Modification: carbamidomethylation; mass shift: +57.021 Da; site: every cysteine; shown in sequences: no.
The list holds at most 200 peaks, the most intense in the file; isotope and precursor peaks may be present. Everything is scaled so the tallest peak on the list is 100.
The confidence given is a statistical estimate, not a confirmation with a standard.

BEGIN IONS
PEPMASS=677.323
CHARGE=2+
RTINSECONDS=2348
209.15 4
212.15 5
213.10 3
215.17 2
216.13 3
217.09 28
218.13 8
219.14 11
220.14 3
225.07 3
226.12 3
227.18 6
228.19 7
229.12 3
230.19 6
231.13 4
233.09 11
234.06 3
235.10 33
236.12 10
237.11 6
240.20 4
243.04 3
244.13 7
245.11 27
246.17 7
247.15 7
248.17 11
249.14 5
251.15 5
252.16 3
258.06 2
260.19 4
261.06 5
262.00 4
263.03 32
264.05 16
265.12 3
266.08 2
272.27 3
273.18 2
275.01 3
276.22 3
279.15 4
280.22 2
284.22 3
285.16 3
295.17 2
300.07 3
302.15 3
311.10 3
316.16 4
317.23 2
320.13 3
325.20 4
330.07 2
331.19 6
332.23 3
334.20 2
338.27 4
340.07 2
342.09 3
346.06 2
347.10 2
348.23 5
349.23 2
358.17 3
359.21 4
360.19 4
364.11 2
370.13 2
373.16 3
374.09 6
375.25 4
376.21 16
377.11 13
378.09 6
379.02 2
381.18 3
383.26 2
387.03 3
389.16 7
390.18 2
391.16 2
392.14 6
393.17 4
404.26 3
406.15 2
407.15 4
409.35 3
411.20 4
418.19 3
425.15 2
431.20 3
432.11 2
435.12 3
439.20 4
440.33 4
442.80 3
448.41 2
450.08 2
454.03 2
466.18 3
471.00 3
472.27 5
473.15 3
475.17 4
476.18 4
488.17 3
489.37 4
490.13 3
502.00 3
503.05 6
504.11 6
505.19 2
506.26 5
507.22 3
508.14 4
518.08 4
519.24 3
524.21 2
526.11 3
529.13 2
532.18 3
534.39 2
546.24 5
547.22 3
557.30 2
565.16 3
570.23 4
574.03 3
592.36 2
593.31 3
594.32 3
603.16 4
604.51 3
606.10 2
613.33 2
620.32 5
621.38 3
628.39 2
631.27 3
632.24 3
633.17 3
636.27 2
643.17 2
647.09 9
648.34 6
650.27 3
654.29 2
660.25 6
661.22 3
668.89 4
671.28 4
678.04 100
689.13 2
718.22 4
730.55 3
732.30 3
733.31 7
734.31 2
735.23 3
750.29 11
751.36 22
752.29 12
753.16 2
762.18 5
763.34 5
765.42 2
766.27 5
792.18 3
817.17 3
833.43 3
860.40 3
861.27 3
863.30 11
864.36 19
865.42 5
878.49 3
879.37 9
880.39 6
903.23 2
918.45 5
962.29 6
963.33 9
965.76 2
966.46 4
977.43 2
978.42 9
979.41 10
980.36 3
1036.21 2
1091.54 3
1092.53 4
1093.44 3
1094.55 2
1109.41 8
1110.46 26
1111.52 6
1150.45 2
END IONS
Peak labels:
389.16	y3
518.08	y4
647.09	y5
762.18	y6
863.30	y7
962.29	y8
1109.41	y9
245.11	b2
392.14	b3
592.36	b5
374.09	b3-18
217.09	a2
364.11	a3
390.18	y3 13C
Interpretation: IMFVTDEEVDR
Estimated probability: 99%
Other candidates: n/a
PTMs: none; Formula: C58H92N14O21S; Observed mass: 1352.631 Da

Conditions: Source species: Bacillus subtilis subsp. subtilis NCIB 3610 = ATCC 6051 = DSM 10. enzyme=trypsin. Fragmentation mode: HCD. Expect fragment mass errors of up to 0.5 m/z.